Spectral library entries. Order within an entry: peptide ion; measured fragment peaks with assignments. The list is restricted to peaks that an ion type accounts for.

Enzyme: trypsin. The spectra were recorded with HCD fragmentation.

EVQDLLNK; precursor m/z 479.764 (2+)
(147.1121,34) "y1"; (201.1225,100) "a2"; (211.1071,32) "b2-H2O"; (227.1742,4) "internal-LL"; (228.1340,20) "internal-VQ"
(229.1177,20) "b2"; (243.1436,5) "y2-H2O"; (244.0915,27) "internal-QD"; (244.1285,21) "y2-NH3"; (261.1547,88) "y2"
(339.1654,30) "b3-H2O"; (342.2021,5) "internal-DLL"; (356.7019,25) "y6-H2O(2+)"; (357.2140,5) "y3-NH3"; (374.2391,42) "y3"
(454.1903,30) "b4-H2O"; (487.3217,28) "y4"; (602.3504,51) "y5"; (712.3995,17) "y6-H2O"; (713.3831,55) "y6-NH3"
(730.4068,40) "y6"
Certainty: 0.99

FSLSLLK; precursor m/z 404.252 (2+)
(147.1127,25) "y1"; (173.1285,17) "internal-SL-CO"; (183.1136,2) "internal-SL-H2O"; (201.1233,27) "internal-SL"; (207.1125,45) "a2"
(217.0968,3) "b2-H2O"; (235.1080,11) "b2"; (242.1861,4) "y2-H2O"; (260.1968,33) "y2"; (270.1437,16) "internal-SLS-H2O"
(288.1555,16) "internal-SLS"; (296.1964,20) "internal-LSL-H2O"; (314.2063,15) "internal-LSL"; (373.2819,9) "y3"; (401.2410,11) "internal-SLSL"
(417.2153,3) "b4-H2O"; (427.2907,3) "internal-LSLL"; (460.3121,37) "y4"; (555.3836,3) "y5-H2O"; (573.3962,47) "y5"
(642.4185,10) "y6-H2O"; (660.4282,100) "y6"
Certainty: 0.99

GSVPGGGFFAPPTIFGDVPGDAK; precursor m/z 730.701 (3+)
(147.1125,7) "y1"; (155.0820,6) "internal-PG"; (169.1335,7) "internal-VP-CO"; (197.1281,6) "internal-VP"; (201.1228,7) "y2-NH3"
(212.1024,7) "internal-PGG"; (218.1494,20) "y2"; (226.1184,18) "b3-H2O"; (244.1288,6) "b3"; (269.1241,9) "internal-PGGG"
(270.1070,18) "internal-PGD"; (278.1490,16) "internal-PPT-H2O"; (296.1606,9) "internal-PPT"; (320.1233,11) "internal-FGD"; (341.1446,11) "internal-PGDA"
(409.2445,6) "internal-PPTI"; (416.1921,18) "internal-PGGGF"; (469.2424,7) "y5-H2O"; (487.2508,100) "y5"; (563.2600,17) "internal-PGGGFF"
(586.3185,27) "y6"; (648.3354,12) "y13-H2O(2+)"; (657.3375,31) "y13(2+)"; (701.3477,10) "y7"; (758.3661,45) "y8"
(859.4063,13) "b10-H2O"; (877.4224,9) "b10"; (905.4339,41) "y9"; (1018.5294,8) "y10"; (1119.5681,6) "y11"
(1216.6252,9) "y12"; (1313.6614,14) "y13"
Certainty: 0.99